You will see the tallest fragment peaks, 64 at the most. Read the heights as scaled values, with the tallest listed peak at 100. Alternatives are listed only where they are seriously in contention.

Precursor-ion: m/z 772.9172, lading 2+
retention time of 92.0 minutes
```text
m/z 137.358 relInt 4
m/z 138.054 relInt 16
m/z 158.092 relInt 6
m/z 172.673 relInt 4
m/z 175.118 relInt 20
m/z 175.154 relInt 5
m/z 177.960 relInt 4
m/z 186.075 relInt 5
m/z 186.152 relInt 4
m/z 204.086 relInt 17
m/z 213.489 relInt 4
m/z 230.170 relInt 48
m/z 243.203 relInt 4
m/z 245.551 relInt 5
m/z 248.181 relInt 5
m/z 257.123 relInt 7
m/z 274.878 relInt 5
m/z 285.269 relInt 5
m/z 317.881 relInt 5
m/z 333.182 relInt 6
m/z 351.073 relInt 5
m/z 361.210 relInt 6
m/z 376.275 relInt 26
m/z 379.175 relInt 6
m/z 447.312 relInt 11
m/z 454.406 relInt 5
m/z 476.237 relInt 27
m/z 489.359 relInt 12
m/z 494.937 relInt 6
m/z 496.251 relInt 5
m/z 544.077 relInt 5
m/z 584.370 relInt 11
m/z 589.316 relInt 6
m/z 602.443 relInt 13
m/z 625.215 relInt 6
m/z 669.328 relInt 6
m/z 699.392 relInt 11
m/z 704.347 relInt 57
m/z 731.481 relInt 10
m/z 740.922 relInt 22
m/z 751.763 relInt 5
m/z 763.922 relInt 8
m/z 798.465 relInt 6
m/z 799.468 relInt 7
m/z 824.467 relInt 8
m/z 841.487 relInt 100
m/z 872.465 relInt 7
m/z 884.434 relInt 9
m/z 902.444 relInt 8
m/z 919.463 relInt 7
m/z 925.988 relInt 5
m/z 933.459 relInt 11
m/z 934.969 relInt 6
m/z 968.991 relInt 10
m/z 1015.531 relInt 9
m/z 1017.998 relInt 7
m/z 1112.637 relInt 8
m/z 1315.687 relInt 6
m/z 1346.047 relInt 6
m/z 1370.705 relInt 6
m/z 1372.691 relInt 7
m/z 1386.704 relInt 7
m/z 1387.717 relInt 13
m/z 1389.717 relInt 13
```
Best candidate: [TMT6plex]-MDIDPTIQQVR
Conf.: 0.99
Competing matches: none in contention
Calculated monoisotopic mass: 1543.8231 Da | Explained intensity: 43% | Bonds covered: 7 of 10 | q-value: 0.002 | Protein: Keratin, type II cytoskeletal 7 (KRT7, A0ABI8AL73) | Residues: 80-90 | Taxon: Felis catus | Observed mass: 1543.820 Da
Peak labels:
```text
m/z 137.358 relInt 4 ion none
m/z 138.054 relInt 16 ion none
m/z 158.092 relInt 6 ion y(1)-17
m/z 172.673 relInt 4 ion none
m/z 175.118 relInt 20 ion y(1)
m/z 175.154 relInt 5 ion none
m/z 177.960 relInt 4 ion none
m/z 186.075 relInt 5 ion none
m/z 186.152 relInt 4 ion none
m/z 204.086 relInt 17 ion none
m/z 213.489 relInt 4 ion none
m/z 230.170 relInt 48 ion whole tag
m/z 243.203 relInt 4 ion none
m/z 245.551 relInt 5 ion none
m/z 248.181 relInt 5 ion none
m/z 257.123 relInt 7 ion none
m/z 274.878 relInt 5 ion none
m/z 285.269 relInt 5 ion none
m/z 317.881 relInt 5 ion none
m/z 333.182 relInt 6 ion none
m/z 351.073 relInt 5 ion none
m/z 361.210 relInt 6 ion b(1)
m/z 376.275 relInt 26 ion none
m/z 379.175 relInt 6 ion none
m/z 447.312 relInt 11 ion none
m/z 454.406 relInt 5 ion none
m/z 476.237 relInt 27 ion b(2)
m/z 489.359 relInt 12 ion none
m/z 494.937 relInt 6 ion none
m/z 496.251 relInt 5 ion none
m/z 544.077 relInt 5 ion none
m/z 584.370 relInt 11 ion none
m/z 589.316 relInt 6 ion b(3)
m/z 602.443 relInt 13 ion none
m/z 625.215 relInt 6 ion none
m/z 669.328 relInt 6 ion none
m/z 699.392 relInt 11 ion none
m/z 704.347 relInt 57 ion b(4)
m/z 731.481 relInt 10 ion none
m/z 740.922 relInt 22 ion none
m/z 751.763 relInt 5 ion none
m/z 763.922 relInt 8 ion none
m/z 798.465 relInt 6 ion none
m/z 799.468 relInt 7 ion none
m/z 824.467 relInt 8 ion y(7)-17
m/z 841.487 relInt 100 ion y(7)
m/z 872.465 relInt 7 ion none
m/z 884.434 relInt 9 ion b(6)-18
m/z 902.444 relInt 8 ion b(6)
m/z 919.463 relInt 7 ion none
m/z 925.988 relInt 5 ion none
m/z 933.459 relInt 11 ion none
m/z 934.969 relInt 6 ion none
m/z 968.991 relInt 10 ion none
m/z 1015.531 relInt 9 ion b(7)
m/z 1017.998 relInt 7 ion none
m/z 1112.637 relInt 8 ion none
m/z 1315.687 relInt 6 ion none
m/z 1346.047 relInt 6 ion none
m/z 1370.705 relInt 6 ion b(10)
m/z 1372.691 relInt 7 ion none
m/z 1386.704 relInt 7 ion none
m/z 1387.717 relInt 13 ion none
m/z 1389.717 relInt 13 ion none
```

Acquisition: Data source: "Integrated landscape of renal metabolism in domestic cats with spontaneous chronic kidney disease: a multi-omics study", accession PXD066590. This one is from Felis catus. Experimental condition: material: kidney cortex. Protein cleavage by trypsin. Tandem mass spectra were obtained on Orbitrap Fusion Lumos.